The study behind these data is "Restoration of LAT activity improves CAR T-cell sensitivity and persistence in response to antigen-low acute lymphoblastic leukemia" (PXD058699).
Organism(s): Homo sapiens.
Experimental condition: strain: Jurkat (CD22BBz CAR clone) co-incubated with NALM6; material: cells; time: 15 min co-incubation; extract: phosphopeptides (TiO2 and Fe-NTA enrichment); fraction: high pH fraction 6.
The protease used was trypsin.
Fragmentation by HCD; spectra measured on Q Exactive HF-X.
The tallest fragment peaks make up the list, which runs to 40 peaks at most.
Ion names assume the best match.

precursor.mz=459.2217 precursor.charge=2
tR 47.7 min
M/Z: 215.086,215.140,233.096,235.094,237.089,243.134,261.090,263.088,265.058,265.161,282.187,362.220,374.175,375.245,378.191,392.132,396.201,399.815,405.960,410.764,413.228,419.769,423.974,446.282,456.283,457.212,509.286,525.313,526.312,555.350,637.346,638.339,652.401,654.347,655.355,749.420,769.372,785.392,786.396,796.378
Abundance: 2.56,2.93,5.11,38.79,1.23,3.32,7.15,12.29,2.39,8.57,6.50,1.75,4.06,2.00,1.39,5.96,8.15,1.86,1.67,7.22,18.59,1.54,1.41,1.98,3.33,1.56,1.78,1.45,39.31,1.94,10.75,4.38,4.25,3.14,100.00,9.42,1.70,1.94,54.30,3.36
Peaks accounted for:
  282.187 y2+ +TR(+6.02)
  413.228 y3+ +M
  526.312 y4+ +I
  655.355 y5+ +E
  786.396 y6+ +M
  263.088 b2+ +MM
  392.132 b3+ +E
  265.161 y2-NH3+
  396.201 y3-NH3+
  509.286 y4-NH3+
  637.346 y5-H2O+
  769.372 y6-NH3+
  235.094 a2+
  215.086 int. MT-H2O
  215.140 int. EI-CO
  233.096 int. MT
  243.134 int. EI
  261.090 int. ME
  374.175 int. MEI
Candidate peptides: {"MMEIMTR(+6.02)": "very strong"}
PTMs: a heavy SILAC label on R7; Elemental formula: C30[13C]6H66N10O11S3; Precursor error: +1.4 ppm; Bonds covered: 5 of 6; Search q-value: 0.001; Taxon: Homo sapiens; Precursor neutral mass: 916.429 Da